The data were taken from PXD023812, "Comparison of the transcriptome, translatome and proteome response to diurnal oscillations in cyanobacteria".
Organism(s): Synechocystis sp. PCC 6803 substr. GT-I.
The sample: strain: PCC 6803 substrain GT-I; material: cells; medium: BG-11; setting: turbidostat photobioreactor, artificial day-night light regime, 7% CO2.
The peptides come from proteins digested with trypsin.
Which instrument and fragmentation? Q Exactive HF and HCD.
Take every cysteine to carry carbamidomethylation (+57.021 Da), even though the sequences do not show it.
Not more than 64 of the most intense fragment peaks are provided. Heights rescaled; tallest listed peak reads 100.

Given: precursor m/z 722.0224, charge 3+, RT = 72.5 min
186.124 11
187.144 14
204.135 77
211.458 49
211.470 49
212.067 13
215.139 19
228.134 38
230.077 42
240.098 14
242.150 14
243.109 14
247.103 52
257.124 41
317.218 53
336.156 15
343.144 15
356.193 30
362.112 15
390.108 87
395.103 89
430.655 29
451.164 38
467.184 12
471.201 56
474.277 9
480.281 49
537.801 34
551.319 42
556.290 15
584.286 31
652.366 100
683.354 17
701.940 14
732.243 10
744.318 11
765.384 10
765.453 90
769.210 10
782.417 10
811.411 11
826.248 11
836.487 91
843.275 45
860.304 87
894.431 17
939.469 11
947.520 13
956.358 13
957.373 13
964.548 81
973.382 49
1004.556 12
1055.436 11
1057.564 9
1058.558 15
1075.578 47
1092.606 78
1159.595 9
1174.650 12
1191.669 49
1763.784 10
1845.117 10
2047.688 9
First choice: DNCPMNQIVQQALTAYLGK (prob. 99%)
Mods: only the fixed ones
Error: +0.1 ppm
Share of listed intensity explained: 73%
Bond coverage: 14 of 18
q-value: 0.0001
Order taken from the database: D1-N2, P4-N6, G18-K19
Fragment assignments: y6 at 652.366, y8 at 836.487, y7 at 765.453, b3 at 390.108, b7 at 860.304, y9 at 964.548, y10 at 1092.606, y2 at 204.135, PMNQ internal at 471.201, y3 at 317.218, y11 at 1191.669, y4 at 480.281, b8 at 973.382, y10-NH3 at 1075.578, b7-NH3 at 843.275, b2 at 230.077, y5 at 551.319, QQ internal at 257.124, VQ internal at 228.134, y10-H2O²⁺ at 537.801, PMNQI internal at 584.286, NQI internal at 356.193, LT internal at 215.139, PMNQIV internal at 683.354, a3 at 362.112, TAY internal at 336.156, PMN internal at 343.144, NQ internal at 243.109, LT-CO internal at 187.144, QI internal at 242.150, b8-NH3 at 956.358, y9-NH3 at 947.520, b2-H2O at 212.067, y11-NH3 at 1174.650, b9-NH3 at 1055.436, y2-H2O at 186.124, b6 at 732.243